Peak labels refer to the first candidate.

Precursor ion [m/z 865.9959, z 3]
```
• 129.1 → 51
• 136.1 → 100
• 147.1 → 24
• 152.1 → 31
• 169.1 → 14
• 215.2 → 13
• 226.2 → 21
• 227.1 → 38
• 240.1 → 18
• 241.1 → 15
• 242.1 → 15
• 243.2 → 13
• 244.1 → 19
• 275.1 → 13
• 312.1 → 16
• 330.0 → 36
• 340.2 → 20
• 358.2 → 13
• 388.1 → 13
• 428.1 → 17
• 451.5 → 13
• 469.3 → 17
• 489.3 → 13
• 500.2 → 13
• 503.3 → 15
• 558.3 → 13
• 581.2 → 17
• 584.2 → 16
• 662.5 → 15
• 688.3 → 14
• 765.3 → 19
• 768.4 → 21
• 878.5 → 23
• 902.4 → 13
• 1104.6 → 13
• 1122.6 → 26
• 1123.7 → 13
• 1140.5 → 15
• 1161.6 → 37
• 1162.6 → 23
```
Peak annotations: none
Rank 1: no peptide assigned

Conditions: The specimen is from Mus musculus. Instrument of acquisition: Orbitrap Fusion Lumos. Fragments were measured at unit resolution, so match them within 0.5 m/z.